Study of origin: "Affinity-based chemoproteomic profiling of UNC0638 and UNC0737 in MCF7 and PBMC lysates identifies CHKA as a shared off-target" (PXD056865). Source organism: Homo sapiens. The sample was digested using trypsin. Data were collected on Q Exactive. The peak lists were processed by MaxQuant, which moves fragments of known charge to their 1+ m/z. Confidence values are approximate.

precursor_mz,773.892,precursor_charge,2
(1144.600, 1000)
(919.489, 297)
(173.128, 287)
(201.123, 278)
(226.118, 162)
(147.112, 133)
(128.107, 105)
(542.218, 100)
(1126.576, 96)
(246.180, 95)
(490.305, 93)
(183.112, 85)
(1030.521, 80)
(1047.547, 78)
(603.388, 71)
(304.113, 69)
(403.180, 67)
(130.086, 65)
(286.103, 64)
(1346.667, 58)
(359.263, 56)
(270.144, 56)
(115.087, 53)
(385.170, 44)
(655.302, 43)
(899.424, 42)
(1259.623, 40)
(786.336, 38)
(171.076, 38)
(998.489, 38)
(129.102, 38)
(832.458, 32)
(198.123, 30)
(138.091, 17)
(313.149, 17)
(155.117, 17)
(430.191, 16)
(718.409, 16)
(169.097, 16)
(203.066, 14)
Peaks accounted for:
147.112 → y1 +K
246.180 → y2 +V
359.263 → y3 +L
490.305 → y4 +M
603.388 → y5 +I
718.409 → y6 +D
832.458 → y7 +N
919.489 → y8 +S
1047.547 → y9 +Q
1144.600 → y10 +P
1259.623 → y11 +D
1346.667 → y12 +S
201.123 → b2 +VT
403.180 → b4 +SD
129.102 → y1-H2O
130.086 → y1-NH3
1030.521 → y9-NH3
183.112 → b2-H2O
270.144 → b3-H2O
385.170 → b4-H2O
173.128 → a2
198.123 → internal PQ-CO
203.066 → internal SD
226.118 → internal PQ
286.103 → internal TSD-H2O
304.113 → internal TSD
313.149 → internal PQS
430.191 → internal SNDI
542.218 → internal PQSND
655.302 → internal PQSNDI
Candidate sequences:
#1 VTSDPQSNDIMLVK - 0.99
Calculated monoisotopic mass: 1545.7709 Da
Protein: Granzyme K (GZMK, P49863)
Precursor neutral mass: 1545.769 Da